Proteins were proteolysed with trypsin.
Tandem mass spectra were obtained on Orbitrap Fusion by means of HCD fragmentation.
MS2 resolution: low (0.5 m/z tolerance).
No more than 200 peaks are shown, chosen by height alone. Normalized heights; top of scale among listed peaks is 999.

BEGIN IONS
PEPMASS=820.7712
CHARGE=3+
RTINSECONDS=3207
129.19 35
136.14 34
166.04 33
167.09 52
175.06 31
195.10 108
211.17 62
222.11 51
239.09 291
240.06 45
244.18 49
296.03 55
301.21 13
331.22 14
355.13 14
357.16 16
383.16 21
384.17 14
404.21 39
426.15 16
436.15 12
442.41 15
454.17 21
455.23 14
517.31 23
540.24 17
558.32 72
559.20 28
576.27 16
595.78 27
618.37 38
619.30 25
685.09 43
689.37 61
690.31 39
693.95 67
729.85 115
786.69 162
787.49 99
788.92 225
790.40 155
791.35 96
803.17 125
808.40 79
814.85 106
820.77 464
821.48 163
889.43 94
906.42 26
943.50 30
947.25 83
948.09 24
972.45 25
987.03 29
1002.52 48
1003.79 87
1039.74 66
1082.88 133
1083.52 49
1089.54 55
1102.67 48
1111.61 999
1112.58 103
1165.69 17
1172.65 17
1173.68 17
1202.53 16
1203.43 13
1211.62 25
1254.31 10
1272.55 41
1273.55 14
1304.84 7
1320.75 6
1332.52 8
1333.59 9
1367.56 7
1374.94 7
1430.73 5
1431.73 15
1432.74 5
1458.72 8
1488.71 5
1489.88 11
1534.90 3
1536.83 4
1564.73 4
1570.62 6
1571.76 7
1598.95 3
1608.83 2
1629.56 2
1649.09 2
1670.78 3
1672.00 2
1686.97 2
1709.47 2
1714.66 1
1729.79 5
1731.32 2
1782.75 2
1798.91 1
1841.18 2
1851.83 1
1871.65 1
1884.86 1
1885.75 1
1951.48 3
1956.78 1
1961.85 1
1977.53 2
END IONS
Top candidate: THGSALFTRGETQ[Deamidated]ALVTATLGTAR
Confidence: favoured
Lower-ranked matches: -
Measured neutral mass: 2459.292 Da
Peak annotations: y1 (175.06); a2 (211.17); b2 (239.09); b3 (296.03); b4 (383.16); y4 (404.21); b5 (454.17); y5 (517.31); y6 (618.37); y7 (689.37); b14^2 (729.85); b15^2 (786.69); y8 (790.40); y8 isotope (791.35); y9 (889.43); a9 (943.50); y18^2 (947.25); b19^2 (972.45); y10 (1002.52); y19^2 (1003.79); y20^2 (1039.74); y21^2 (1082.88); y22-H2O^2 (1102.67); y22^2 (1111.61); b15 (1571.76); b16 (1670.78)